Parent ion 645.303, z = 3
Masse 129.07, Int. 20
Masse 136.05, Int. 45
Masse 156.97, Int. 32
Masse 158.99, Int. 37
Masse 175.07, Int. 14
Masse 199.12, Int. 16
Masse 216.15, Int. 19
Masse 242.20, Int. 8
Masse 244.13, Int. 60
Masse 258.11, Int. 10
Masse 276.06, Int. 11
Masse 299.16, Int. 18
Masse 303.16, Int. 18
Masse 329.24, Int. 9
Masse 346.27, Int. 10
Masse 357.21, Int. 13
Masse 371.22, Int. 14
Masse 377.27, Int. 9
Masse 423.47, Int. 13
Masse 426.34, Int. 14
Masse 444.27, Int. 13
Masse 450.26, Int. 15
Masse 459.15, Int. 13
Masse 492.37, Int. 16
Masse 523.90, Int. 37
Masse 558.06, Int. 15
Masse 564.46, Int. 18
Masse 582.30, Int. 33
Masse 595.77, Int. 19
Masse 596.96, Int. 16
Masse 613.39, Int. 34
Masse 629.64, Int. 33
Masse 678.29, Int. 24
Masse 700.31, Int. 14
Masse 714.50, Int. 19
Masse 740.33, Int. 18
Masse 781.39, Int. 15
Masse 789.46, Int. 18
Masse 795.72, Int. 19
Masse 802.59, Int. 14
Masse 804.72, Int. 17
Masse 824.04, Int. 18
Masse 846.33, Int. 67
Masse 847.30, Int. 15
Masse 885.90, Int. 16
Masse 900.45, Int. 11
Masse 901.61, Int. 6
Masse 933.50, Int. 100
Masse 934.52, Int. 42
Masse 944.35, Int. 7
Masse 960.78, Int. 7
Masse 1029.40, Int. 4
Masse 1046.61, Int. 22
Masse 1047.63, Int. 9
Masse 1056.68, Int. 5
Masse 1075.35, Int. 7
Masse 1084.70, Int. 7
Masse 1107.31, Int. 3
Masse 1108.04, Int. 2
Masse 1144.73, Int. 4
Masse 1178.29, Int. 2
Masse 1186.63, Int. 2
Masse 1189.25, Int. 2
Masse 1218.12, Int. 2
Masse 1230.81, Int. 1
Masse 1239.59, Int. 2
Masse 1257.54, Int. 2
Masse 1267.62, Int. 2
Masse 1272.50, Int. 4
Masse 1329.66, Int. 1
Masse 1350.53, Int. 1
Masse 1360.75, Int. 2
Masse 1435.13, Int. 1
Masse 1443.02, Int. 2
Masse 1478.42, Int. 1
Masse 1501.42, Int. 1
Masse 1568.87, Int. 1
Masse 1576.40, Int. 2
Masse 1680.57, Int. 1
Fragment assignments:
ion	m/z
imm Y	136.05
y(5)+	613.39
y(1)-H2O+	156.97
y(6)+	714.50
a(2)+	299.16
y(12)++	740.33
y(13)++	804.72
y(14)++	885.90
y(4)+	450.26
y(1)+	175.07
b(5)++	357.21
y(2)+	276.06
y(3)-NH3+	346.27
y(2)-H2O+	258.11
y(9)+	1084.70
b(8)+	1107.31
y(11)+	1350.53
Likeliest peptide: YYEKEHEQLTYSSTR (confidence 99%)
PTMs: none | Elemental formula: C85H124N22O30 | Explained intensity: 24% | Bonds covered: 12 of 14 | Source protein: Ephrin type-A receptor 6 (Epha6, Q62413) | Protein positions: 479-493 | Protein's organism: Mus musculus | Precursor neutral mass: 1932.887 Da | Order not fixed by the main ion series: E7-Q8

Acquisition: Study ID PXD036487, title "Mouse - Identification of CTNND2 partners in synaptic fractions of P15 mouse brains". The analysed material came from Mus musculus. The sample: strain: Swiss; material: brain synaptic membrane fraction; time: postnatal day 15. The sample was digested using trypsin. Instrument: Orbitrap Fusion, HCD. The fragment scans are low resolution (about ±0.5 m/z).